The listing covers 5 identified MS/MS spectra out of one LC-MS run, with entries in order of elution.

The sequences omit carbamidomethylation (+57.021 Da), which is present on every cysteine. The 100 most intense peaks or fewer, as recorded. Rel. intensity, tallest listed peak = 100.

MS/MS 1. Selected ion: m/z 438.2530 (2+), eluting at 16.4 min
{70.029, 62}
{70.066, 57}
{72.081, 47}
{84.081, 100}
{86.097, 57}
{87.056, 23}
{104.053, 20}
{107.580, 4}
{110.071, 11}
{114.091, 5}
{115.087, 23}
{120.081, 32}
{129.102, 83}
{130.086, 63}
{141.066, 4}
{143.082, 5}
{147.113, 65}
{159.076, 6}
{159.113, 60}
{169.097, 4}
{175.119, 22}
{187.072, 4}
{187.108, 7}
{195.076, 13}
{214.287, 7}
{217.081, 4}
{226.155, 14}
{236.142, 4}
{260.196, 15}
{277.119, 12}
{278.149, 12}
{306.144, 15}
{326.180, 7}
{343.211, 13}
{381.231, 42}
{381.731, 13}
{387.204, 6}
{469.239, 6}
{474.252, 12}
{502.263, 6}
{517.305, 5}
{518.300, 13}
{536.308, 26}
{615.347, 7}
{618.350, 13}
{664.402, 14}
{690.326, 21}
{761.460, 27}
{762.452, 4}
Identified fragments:
147.113,y1 +K
260.196,y2 +L
536.308,y4 +EF
664.402,y5 +K
761.460,y6 +P
381.231,y6^2+
469.239,b4
129.102,y1-H2O
130.086,y1-NH3
518.300,y4-H2O
195.076,b2-NH3
87.056,a1
226.155,int PK
277.119,int EF
502.263,int PKEF
615.347,int PKEFL
70.066,immonium P
84.081,immonium K-NH3
86.097,immonium L/I
120.081,immonium F
381.731,y6^2+ M+1
Best candidate: NPKEFLK
Posterior probability: 98%
Chemical formula: C41H66N10O11 | Explained intensity: 63% | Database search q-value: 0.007

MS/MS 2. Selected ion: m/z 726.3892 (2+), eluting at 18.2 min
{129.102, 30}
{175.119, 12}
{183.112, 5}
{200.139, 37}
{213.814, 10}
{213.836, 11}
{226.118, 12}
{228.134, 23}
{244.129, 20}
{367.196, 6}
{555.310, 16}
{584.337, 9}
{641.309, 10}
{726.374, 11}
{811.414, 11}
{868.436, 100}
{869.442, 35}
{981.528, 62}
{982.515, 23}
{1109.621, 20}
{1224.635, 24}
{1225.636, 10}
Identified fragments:
175.119,y1 +R
641.309,y5
811.414,y7 +GL
868.436,y8 +G
981.528,y9 +L
1109.621,y10 +K
555.310,y10^2+
1224.635,y11 +D
228.134,b2 +NL
584.337,b5 +DKL
200.139,a2
244.129,int DK
869.442,y8 M+1
1225.636,y11 M+1
Best candidate: NLDKLGGLHNSQR
Posterior probability: 99%
Chemical formula: C60H102N22O20 | Explained intensity: 78% | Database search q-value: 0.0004

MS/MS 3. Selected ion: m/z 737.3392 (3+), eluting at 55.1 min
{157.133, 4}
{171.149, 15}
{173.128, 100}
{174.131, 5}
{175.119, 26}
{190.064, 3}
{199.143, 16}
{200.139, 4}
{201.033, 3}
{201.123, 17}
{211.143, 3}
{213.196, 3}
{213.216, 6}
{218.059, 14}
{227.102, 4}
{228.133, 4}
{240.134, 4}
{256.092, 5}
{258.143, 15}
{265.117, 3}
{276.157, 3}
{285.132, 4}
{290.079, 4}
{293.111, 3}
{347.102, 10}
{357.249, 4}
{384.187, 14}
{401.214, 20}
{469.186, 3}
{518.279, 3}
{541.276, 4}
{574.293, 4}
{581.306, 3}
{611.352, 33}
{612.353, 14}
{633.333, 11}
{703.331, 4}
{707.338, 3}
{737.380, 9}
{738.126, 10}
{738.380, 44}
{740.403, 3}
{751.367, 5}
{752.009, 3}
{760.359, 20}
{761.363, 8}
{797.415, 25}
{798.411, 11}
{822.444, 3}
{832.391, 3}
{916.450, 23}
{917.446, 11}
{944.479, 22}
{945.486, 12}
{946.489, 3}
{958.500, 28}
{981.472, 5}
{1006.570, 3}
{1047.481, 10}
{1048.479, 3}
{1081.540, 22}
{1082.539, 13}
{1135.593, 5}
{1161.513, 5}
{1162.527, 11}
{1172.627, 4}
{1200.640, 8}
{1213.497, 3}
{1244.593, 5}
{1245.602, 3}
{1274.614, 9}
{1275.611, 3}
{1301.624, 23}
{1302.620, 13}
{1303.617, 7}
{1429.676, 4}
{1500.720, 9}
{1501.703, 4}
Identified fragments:
175.119,y1 +R
401.214,y3 +PE
611.352,y5 +PI
740.403,y6 +E
797.415,y7 +G
944.479,y8 +F
1081.540,y9 +H
541.276,y9^2+
1244.593,y10 +Y
1301.624,y11 +G
1429.676,y12 +Q
1500.720,y13 +A
832.391,y14^2+ +Y
201.123,b2 +SI
258.143,b3 +G
384.187,y3-NH3
240.134,b3-H2O
173.128,a2
190.064,int GC-CO
211.143,int PI
218.059,int GC
227.102,int EP
265.117,int EY-CO
285.132,int HF
290.079,int CE
293.111,int EY
347.102,int GCE
174.131,a2 M+1
612.353,y5 M+1
798.411,y7 M+1
945.486,y8 M+1
946.489,y8 M+2
1082.539,y9 M+1
1245.602,y10 M+1
1302.620,y11 M+1
1303.617,y11 M+2
Best candidate: SIGCEYAQGYHFGEPIPER
Posterior probability: 99%
Chemical formula: C98H140N26O31S | Explained intensity: 59% | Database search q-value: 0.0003

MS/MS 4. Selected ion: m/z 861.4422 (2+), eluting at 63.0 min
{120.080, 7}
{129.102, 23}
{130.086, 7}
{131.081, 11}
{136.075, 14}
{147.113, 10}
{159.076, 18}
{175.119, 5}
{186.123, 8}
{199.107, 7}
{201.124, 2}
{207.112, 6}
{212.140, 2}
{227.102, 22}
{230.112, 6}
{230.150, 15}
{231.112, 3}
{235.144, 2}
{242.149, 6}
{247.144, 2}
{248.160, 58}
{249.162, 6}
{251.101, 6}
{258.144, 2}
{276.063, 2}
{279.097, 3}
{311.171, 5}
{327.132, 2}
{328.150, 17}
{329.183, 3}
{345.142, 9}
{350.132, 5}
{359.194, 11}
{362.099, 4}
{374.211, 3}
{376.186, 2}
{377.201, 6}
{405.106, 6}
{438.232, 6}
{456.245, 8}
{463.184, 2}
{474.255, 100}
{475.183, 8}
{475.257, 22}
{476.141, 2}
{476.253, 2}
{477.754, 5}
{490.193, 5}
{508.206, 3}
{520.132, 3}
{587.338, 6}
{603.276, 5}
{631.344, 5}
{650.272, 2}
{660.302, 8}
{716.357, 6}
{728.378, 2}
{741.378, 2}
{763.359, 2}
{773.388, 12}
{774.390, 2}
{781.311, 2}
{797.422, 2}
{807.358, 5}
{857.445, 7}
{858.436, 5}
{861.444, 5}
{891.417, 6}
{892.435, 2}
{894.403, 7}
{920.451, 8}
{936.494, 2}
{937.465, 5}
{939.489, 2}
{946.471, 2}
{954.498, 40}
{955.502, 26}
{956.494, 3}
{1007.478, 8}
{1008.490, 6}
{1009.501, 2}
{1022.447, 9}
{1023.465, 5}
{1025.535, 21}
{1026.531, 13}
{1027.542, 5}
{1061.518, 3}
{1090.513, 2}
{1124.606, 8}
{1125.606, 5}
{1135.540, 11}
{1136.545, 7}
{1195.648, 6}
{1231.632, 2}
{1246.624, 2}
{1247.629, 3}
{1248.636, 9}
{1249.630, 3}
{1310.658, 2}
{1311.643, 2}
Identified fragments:
147.113,y1 +K
248.160,y2 +T
377.201,y3 +E
474.255,y4 +P
587.338,y5 +I
1061.518,y9
1246.624,y11 +GK
797.422,y14^2+ +ISF
242.149,b3 +AGI
329.183,b4 +S
476.253,b5 +F
891.417,b9
1022.447,b10 +M
1135.540,b11 +L
1248.636,b12 +I
129.102,y1-H2O
130.086,y1-NH3
230.150,y2-H2O
359.194,y3-H2O
456.245,y4-H2O
311.171,b4-H2O
861.444,parent^2+
258.144,int GIS
328.150,int PET
362.099,int DDM
475.183,int DDML
490.193,int KDDM
120.080,immonium F
249.162,y2 M+1
475.257,y4 M+1
1136.545,b11 M+1
1247.629,y11 M+1
1249.630,b12 M+1
Best candidate: AGISFGKDDMLIPETK
Posterior probability: 99%
Chemical formula: C76H124N18O25S | Explained intensity: 48% | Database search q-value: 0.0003
Looks chimeric with: SAADYVFLDCEDAVAPPEKEQAR [z=3] - b2 159.076, y1 175.119, b3 230.112, b4 345.142, y3 374.211, b5 508.206, y7 857.445, y8 954.498, y9 1025.535, y10 1124.606, y11 1195.648

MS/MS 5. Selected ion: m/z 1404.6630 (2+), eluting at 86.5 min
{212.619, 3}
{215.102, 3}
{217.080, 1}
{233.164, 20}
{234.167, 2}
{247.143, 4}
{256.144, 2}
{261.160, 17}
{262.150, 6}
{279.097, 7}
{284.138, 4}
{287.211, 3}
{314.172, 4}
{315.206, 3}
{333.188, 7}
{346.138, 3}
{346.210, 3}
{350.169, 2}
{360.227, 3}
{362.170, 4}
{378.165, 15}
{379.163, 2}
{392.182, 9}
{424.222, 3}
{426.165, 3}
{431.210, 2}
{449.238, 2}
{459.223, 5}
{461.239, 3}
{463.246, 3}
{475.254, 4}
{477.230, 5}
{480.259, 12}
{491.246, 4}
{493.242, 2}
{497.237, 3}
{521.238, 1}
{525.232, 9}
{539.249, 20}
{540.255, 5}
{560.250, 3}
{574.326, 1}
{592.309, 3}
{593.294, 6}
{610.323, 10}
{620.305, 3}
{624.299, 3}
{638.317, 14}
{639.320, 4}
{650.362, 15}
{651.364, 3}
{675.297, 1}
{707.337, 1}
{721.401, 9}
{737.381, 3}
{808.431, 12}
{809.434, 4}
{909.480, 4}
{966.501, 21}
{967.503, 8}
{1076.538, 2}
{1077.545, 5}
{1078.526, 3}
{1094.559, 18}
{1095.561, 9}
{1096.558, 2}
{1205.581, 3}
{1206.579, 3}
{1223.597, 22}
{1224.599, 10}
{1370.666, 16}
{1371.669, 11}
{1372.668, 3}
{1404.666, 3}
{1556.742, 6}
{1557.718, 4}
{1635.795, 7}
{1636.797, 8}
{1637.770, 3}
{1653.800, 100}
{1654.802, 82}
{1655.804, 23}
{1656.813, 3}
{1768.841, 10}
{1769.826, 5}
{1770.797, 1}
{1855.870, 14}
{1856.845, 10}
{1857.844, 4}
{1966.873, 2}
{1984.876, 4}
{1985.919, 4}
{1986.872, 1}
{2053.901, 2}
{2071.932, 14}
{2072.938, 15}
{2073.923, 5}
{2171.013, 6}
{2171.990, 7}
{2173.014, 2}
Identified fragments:
650.362,y6
721.401,y7 +A
808.431,y8 +S
909.480,y9 +T
966.501,y10 +G
1094.559,y11 +Q
1223.597,y12 +E
1370.666,y13 +F
1556.742,y14 +W
1653.800,y15 +P
1768.841,y16 +D
1855.870,y17 +S
2071.932,y19 +SE
2171.013,y20 +V
261.160,b2 +FI
424.222,b3 +Y
539.249,b4 +D
638.317,b5 +V
737.381,b6 +V
1076.538,y11-H2O
1205.581,y12-H2O
1635.795,y15-H2O
1966.873,y18-H2O
2053.901,y19-H2O
521.238,b4-H2O
620.305,b5-H2O
233.164,a2
610.323,a5
1404.666,parent^2+
215.102,int DV
217.080,int SE
256.144,int PW-CO
279.097,int YD
284.138,int PW
314.172,int DVV
378.165,int YDV
392.182,int IYD
431.210,int PWF
491.246,int IYDV
560.250,int PWFE
234.167,a2 M+1
540.255,b4 M+1
639.320,b5 M+1
651.364,y6 M+1
809.434,y8 M+1
967.503,y10 M+1
1095.561,y11 M+1
1096.558,y11 M+2
1206.579,y12-H2O M+1
1224.599,y12 M+1
1371.669,y13 M+1
1372.668,y13 M+2
1636.797,y15-H2O M+1
1654.802,y15 M+1
1655.804,y15 M+2
1656.813,y15 M+3
2072.938,y19 M+1
Best candidate: FIYDVVSESDPWFEQGTSASLFAGR
Posterior probability: 99%
Chemical formula: C129H182N30O41 | Explained intensity: 78% | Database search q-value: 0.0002

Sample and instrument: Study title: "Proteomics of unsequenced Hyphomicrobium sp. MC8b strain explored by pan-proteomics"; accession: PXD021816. Organism(s): Hyphomicrobium sp. MC8b. Differential label-free shotgun proteomics of the unsequenced dichloromethane-degrading bacterium Hyphomicrobium sp. MC8b grown with dichloromethane or methanol as sole carbon source (five biological replicates each in the study), searched against a pan-proteome database of 13 Hyphomicrobium genomes. The aim was to identify proteins needed for dichloromethane degradation, notably the DcmA dehalogenase. Digestion: trypsin. The mass spectrometer was Q Exactive HF.